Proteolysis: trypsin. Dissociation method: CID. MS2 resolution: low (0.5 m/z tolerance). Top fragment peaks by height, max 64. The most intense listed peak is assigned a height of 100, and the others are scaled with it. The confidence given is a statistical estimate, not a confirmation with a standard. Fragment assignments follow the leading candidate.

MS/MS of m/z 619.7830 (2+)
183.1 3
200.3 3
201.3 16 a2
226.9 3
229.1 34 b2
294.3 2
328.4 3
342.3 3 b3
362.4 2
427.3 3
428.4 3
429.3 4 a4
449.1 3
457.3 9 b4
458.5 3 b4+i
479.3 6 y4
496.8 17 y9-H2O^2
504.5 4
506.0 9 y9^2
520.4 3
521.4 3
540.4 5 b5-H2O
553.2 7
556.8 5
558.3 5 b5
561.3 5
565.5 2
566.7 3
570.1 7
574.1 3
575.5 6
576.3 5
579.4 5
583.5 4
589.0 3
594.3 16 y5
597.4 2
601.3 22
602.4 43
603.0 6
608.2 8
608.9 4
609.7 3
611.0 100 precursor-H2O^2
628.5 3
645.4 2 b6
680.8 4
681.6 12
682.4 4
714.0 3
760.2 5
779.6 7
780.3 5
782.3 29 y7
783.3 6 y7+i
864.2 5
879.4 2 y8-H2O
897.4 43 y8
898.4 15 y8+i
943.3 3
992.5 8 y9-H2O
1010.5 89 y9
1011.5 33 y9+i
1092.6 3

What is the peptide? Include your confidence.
{"VELDTSDSNMK": 0.99}

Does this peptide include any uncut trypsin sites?
Missed cleavages: none.

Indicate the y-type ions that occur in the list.
y4, y5, y7, y8 and y9.

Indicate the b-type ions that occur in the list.
b2, b3, b4, b5 and b6.

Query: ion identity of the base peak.
m/z 611.0 is labelled precursor-H2O^2, which refers to the whole peptide after loss of water.